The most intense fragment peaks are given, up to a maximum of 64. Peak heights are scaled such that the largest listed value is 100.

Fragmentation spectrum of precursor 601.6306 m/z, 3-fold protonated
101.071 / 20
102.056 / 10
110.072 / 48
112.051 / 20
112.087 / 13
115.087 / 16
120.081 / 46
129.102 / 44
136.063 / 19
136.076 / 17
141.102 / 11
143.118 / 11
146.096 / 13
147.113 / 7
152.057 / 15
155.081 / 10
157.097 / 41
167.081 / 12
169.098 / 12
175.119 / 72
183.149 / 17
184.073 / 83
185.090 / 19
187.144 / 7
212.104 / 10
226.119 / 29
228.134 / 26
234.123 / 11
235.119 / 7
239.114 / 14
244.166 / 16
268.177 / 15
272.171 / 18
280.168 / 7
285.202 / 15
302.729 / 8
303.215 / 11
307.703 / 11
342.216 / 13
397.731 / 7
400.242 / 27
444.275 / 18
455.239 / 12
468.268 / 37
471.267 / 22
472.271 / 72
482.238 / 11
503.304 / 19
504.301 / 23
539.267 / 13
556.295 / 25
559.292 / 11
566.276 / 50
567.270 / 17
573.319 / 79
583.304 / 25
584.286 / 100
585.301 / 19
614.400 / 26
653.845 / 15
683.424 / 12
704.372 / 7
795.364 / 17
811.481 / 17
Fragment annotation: 175.119 y1 +R | 303.215 y2 +K | 614.400 y5 +PTI | 307.703 y5++ | 185.090 b2 +SP | 795.364 b8 | 285.202 y2-H2O | 683.424 y6-H3PO4 | 342.216 y6-H3PO4++ | 811.481 y7-H3PO4 | 653.845 y12-H3PO4++ | 704.372 y13-H3PO4++ | 167.081 b2-H2O | 280.168 b3-H2O | 157.097 a2 | 101.071 imm. Q | 110.072 imm. H | 112.087 imm. R-NH3
Call: SPLTHGSDVQS[+79.9663]PTIKR (99%)
Calculated mass: 1801.8724 Da | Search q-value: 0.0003 | From protein: Karyogamy protein (NCU08600, Q7SDG2) | Measured neutral mass: 1801.870 Da | Residues the ladder does not order: S1-P2, L3-D8, V9-S11, P12-I14

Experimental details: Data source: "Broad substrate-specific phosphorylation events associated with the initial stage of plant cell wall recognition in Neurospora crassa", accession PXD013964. The sample material stems from Neurospora crassa. Protein digestion was performed with trypsin. The experiment used Q Exactive as its mass spectrometer.